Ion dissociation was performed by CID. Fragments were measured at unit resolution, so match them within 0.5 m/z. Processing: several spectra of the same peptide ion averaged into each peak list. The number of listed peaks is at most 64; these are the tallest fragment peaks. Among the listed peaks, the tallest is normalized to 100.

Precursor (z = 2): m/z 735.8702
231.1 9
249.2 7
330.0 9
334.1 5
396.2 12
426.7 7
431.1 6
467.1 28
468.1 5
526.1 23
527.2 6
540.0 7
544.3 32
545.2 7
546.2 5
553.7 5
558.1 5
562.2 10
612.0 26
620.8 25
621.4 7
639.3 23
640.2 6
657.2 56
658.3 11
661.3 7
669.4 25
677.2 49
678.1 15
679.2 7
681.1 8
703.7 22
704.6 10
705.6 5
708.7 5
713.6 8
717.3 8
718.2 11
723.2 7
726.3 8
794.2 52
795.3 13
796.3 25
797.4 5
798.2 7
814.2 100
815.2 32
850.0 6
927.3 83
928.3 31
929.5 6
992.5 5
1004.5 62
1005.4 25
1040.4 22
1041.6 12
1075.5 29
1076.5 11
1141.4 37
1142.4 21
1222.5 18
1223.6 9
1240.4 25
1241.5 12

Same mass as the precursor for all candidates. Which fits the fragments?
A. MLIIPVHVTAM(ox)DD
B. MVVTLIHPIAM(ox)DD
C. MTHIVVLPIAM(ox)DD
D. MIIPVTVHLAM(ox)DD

It is B, MVVTLIHPIAM(ox)DD.

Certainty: 0.99
Identified fragments: 231.1 b2; 330.0 b3; 431.1 b4; 467.1 y4; 468.1 y4 M+1; 526.1 b5-18; 544.3 b5; 545.2 b5 M+1; 562.2 y10-18^2 or y5-18; 620.8 y11^2; 639.3 b6-18; 640.2 b6-18 M+1; 657.2 b6; 658.3 b6 M+1; 661.3 y12-18^2; 669.4 b12^2; 677.2 y6; 678.1 y6 M+1; 794.2 b7; 795.3 b7 M+1; 796.3 y7-18; 797.4 y7-18 M+1; 814.2 y7; 815.2 y7 M+1; 927.3 y8; 928.3 y8 M+1; 1004.5 b9; 1005.4 b9 M+1; 1040.4 y9; 1041.6 y9 M+1; 1075.5 b10; 1076.5 b10 M+1; 1141.4 y10; 1142.4 y10 M+1; 1222.5 b11; 1223.6 b11 M+1; 1240.4 y11; 1241.5 y11 M+1